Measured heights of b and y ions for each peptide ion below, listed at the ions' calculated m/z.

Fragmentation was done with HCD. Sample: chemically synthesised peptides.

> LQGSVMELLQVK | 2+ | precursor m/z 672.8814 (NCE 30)
```text
  147.113;6 "y1+"
  242.150;49 "b2+"
  246.181;7 "y2+"
  299.171;9 "b3+"
  374.240;12 "y3+"
  386.203;4 "b4+"
  430.749;1 "y7++"
  485.272;1 "b5+"
  487.324;12 "y4+"
  523.799;1 "y9++"
  600.408;11 "y5+"
  616.339;5 "y11++"
  729.451;17 "y6+"
  745.355;1 "b7+"
  858.439;5 "b8+"
  860.491;37 "y7+"
  959.559;15 "y8+"
  1046.591;12 "y9+"
  1099.582;1 "b10+"
  1103.613;100 "y10+"
  1231.672;2 "y11+"
```

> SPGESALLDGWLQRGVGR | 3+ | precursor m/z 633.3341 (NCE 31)
```text
  175.119;3 "y1+"
  185.092;16 "b2+"
  232.140;1 "y2+"
  242.114;12 "b3+"
  331.209;1 "y3+"
  336.699;1 "y6++"
  371.156;15 "b4+"
  388.230;2 "y4+"
  393.241;1 "y7++"
  486.280;1 "y8++"
  514.791;64 "y9++"
  529.225;2 "b6+"
  572.305;17 "y10++"
  628.847;30 "y11++"
  642.309;2 "b7+"
  685.389;35 "y12++"
  720.907;35 "y13++"
  764.423;87 "y14++"
  784.397;1 "b15++"
  828.944;25 "y15++"
  857.455;100 "y16++"
  862.442;1 "b17++"
  870.420;2 "b9+"
  905.982;5 "y17++"
  1028.575;1 "y9+"
```

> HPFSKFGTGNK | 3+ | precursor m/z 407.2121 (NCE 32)
```text
  131.081;4 "y2++"
  147.113;24 "y1+"
  235.119;76 "b2+"
  261.156;16 "y2+"
  312.161;3 "y6++"
  318.177;27 "y3+"
  372.695;3 "b6++"
  376.208;4 "y7++"
  382.187;10 "b3+"
  401.206;11 "b7++"
  419.225;27 "y4+"
  419.725;7 "y8++"
  469.219;17 "b4+"
  476.246;100 "y5+"
  480.240;2 "b9++"
  493.259;19 "y9++"
  537.262;5 "b10++"
  541.785;22 "y10++"
  597.314;4 "b5+"
  623.315;60 "y6+"
  751.410;13 "y7+"
  838.442;41 "y8+"
  985.510;19 "y9+"
```

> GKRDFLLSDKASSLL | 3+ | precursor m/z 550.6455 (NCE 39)
```text
  132.102;100 "y1+"
  186.124;5 "b2+"
  229.130;4 "b4++"
  245.186;12 "y2+"
  302.664;6 "b5++"
  342.225;8 "b3+"
  359.206;22 "b6++"
  415.748;9 "b7++"
  457.252;35 "b4+"
  516.777;12 "b9++"
  580.825;11 "b10++"
  604.320;41 "b5+"
  616.343;20 "b11++"
  618.382;4 "y6+"
  659.859;5 "b12++"
  703.375;7 "b13++"
  717.404;69 "b6+"
  733.409;4 "y7+"
  820.441;12 "y8+"
  830.488;33 "b7+"
  917.520;10 "b8+"
  933.525;3 "y9+"
  1032.547;56 "b9+"
  1160.642;5 "b10+"
```

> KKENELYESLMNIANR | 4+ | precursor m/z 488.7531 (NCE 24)
```text
  129.102;4 "b2++"
  175.119;5 "y1+"
  237.145;4 "y4++"
  289.162;18 "y2+"
  294.167;5 "y5++"
  359.687;7 "y6++"
  360.199;100 "y3+"
  371.708;1 "b6++"
  374.521;2 "b9+++"
  453.240;3 "b7++"
  455.895;1 "b11+++"
  473.283;30 "y4+"
  517.761;8 "b8++"
  561.277;42 "b9++"
  587.326;59 "y5+"
  617.819;69 "b10++"
  629.325;2 "b5+"
  683.340;27 "b11++"
  718.366;10 "y6+"
  740.361;52 "b12++"
  742.409;3 "b6+"
  796.903;1 "b13++"
  905.473;1 "b7+"
  1121.547;2 "b9+"
  1234.631;1 "b10+"
```

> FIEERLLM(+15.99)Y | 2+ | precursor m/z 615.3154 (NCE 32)
```text
  182.081;27 "y1+"
  261.160;17 "b2+"
  329.117;16 "y2+"
  675.346;14 "b5+"
  711.386;6 "y5+"
  840.428;20 "y6+"
  901.514;29 "b7+"
  969.471;100 "y7+"
  1048.550;8 "b8+"
  1082.555;10 "y8+"
```

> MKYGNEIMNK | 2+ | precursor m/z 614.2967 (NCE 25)
```text
  147.113;6 "y1+"
  260.143;36 "b2+"
  261.156;10 "y2+"
  392.196;11 "y3+"
  423.206;13 "b3+"
  480.228;1 "b4+"
  484.729;2 "y8++"
  505.280;5 "y4+"
  541.244;1 "b9++"
  548.776;29 "y9++"
  594.270;1 "b5+"
  634.323;3 "y5+"
  723.313;3 "b6+"
  748.366;4 "y6+"
  805.387;27 "y7+"
  836.397;6 "b7+"
  967.438;6 "b8+"
  968.451;100 "y8+"
  1081.480;5 "b9+"
  1096.546;7 "y9+"
```

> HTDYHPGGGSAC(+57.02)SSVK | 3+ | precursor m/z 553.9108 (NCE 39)
```text
  147.113;71 "y1+"
  239.114;62 "b2+"
  246.181;14 "y2+"
  354.141;42 "b3+"
  420.245;21 "y4+"
  503.735;41 "y11++"
  505.210;22 "b10++"
  517.204;63 "b4+"
  540.728;17 "b11++"
  580.276;18 "y5+"
  620.744;11 "b12++"
  651.313;14 "y6+"
  654.263;51 "b5+"
  795.367;12 "y8+"
  852.388;46 "y9+"
  909.409;100 "y10+"
  1006.462;65 "y11+"
```

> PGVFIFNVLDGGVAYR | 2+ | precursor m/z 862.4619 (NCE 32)
```text
  155.081;58 "b2+"
  254.150;89 "b3+"
  401.218;100 "b4+"
  409.219;24 "y3+"
  514.302;24 "b5+"
  622.331;54 "y6+"
  850.442;50 "y8+"
  1063.553;46 "y10+"
  1210.621;82 "y11+"
  1323.706;36 "y12+"
  1470.774;28 "y13+"
```

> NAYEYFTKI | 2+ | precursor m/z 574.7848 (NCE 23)
```text
  132.102;8 "y1+"
  186.087;45 "b2+"
  260.197;14 "y2+"
  349.151;17 "b3+"
  361.245;9 "y3+"
  478.193;9 "b4+"
  482.245;3 "y7++"
  508.313;12 "y4+"
  509.237;7 "b8++"
  671.376;23 "y5+"
  788.325;5 "b6+"
  800.419;37 "y6+"
  889.373;11 "b7+"
  963.482;100 "y7+"
  1017.468;4 "b8+"
  1034.519;6 "y8+"
```

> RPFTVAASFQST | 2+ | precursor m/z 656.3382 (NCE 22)
```text
  120.066;6 "y1+"
  207.098;49 "y2+"
  254.161;3 "b2+"
  335.156;22 "y3+"
  336.695;1 "b6++"
  372.214;2 "b7++"
  401.230;2 "b3+"
  415.730;9 "b8++"
  482.225;9 "y4+"
  489.264;8 "b9++"
  502.277;4 "b4+"
  553.293;77 "b10++"
  569.257;10 "y5+"
  596.809;100 "b11++"
  601.346;16 "b5+"
  640.294;6 "y6+"
  672.383;20 "b6+"
  711.331;5 "y7+"
  743.420;41 "b7+"
  810.399;1 "y8+"
  830.452;44 "b8+"
  911.447;1 "y9+"
  977.520;46 "b9+"
  1058.515;1 "y10+"
  1105.579;60 "b10+"
  1192.611;3 "b11+"
```

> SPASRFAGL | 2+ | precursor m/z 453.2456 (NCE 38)
```text
  132.102;10 "y1+"
  185.092;14 "b2+"
  189.123;7 "y2+"
  250.135;1 "b5++"
  256.129;3 "b3+"
  260.160;1 "y3+"
  323.669;1 "b6++"
  343.161;1 "b4+"
  407.229;1 "y4+"
  409.730;9 "y8++"
  499.262;5 "b5+"
  563.330;4 "y5+"
  646.331;2 "b6+"
  650.362;40 "y6+"
  717.368;2 "b7+"
  721.399;100 "y7+"
  774.389;3 "b8+"
  818.452;9 "y8+"
```

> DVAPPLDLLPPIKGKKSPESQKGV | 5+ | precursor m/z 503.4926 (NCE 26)
```text
  118.086;3 "y1+"
  175.108;2 "y2+"
  215.103;14 "b2+"
  286.140;6 "b3+"
  303.203;1 "y3+"
  372.698;3 "y7++"
  383.193;15 "b4+"
  416.214;1 "y8++"
  480.245;18 "b5+"
  494.959;5 "y14+++"
  518.293;1 "y5+"
  527.310;100 "y15+++"
  565.005;19 "y16+++"
  572.820;1 "y11++"
  593.329;2 "b6+"
  602.700;7 "y17+++"
  636.867;2 "y12++"
  641.042;33 "y18+++"
  647.336;1 "y6+"
  678.737;2 "y19+++"
  693.409;1 "y13++"
  708.356;4 "b7+"
  711.088;27 "y20+++"
  741.936;8 "y14++"
  743.439;1 "y21+++"
  744.389;2 "y7+"
  790.462;28 "y15++"
  821.440;7 "b8+"
  831.421;2 "y8+"
  847.004;2 "y16++"
  961.060;2 "y18++"
```